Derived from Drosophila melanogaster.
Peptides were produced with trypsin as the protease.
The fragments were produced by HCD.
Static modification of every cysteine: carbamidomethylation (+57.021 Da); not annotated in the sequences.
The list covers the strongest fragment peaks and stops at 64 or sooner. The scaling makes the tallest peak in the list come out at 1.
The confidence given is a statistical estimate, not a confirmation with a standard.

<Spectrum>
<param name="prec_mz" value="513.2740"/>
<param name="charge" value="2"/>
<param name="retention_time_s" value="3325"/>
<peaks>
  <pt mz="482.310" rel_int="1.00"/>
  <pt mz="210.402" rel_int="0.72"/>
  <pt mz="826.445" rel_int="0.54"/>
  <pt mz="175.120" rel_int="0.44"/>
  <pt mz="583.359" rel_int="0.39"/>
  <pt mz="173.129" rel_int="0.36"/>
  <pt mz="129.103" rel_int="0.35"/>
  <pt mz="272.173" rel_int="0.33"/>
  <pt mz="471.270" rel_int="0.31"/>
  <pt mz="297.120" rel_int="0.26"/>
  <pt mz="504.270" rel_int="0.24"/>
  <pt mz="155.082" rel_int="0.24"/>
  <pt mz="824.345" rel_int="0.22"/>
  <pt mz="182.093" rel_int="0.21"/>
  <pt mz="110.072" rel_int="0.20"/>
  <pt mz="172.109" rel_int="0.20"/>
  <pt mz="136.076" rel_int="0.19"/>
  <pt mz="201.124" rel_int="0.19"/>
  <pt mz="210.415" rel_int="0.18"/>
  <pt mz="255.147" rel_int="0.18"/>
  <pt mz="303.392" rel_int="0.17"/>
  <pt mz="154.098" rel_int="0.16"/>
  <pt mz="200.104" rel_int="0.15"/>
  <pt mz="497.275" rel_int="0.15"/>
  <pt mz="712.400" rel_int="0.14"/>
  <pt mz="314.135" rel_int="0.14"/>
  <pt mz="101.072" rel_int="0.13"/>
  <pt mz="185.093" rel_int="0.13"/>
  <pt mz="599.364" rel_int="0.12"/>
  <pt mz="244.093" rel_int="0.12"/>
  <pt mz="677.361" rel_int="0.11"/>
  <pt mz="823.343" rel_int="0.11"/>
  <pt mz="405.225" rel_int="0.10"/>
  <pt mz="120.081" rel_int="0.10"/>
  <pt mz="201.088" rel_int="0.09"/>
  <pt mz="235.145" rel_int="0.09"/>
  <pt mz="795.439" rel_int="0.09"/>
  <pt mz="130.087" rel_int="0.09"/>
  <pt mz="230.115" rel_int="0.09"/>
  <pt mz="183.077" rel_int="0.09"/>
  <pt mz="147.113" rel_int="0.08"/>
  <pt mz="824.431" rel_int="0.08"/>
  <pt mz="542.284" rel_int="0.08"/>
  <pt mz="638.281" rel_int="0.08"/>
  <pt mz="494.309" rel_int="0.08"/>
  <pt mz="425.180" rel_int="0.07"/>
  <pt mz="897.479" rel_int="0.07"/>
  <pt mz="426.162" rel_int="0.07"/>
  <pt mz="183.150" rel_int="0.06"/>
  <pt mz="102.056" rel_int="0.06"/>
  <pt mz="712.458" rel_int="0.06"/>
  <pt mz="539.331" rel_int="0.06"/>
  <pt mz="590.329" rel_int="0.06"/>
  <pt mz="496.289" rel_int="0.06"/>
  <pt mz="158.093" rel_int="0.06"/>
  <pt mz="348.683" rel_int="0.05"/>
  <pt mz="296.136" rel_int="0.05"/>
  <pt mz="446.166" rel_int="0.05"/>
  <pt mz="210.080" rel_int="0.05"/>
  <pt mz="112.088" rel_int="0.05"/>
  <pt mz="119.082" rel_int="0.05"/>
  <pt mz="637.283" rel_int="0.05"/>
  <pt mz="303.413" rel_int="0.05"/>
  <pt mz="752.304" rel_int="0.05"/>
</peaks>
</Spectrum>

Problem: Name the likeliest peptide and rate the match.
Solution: QANETPLPR [near certain, 99%]

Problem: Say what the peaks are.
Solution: y1 = 175.12; y2 = 272.17; y4 = 482.31; y5 = 583.36; y6 = 712.40; y7 = 826.45; y8 = 897.48; b2 = 200.10; y1-NH3 = 158.09; y2-NH3 = 255.15; b2-H2O = 182.09; b2-NH3 = 183.08; b3-H2O = 296.14; b3-NH3 = 297.12; b4-H2O = 425.18; b4-NH3 = 426.16; a1 = 101.07; a2 = 172.11; precursor-H2O 2+ = 504.27; int NE = 244.09; immonium E = 102.06; immonium R-NH3 = 112.09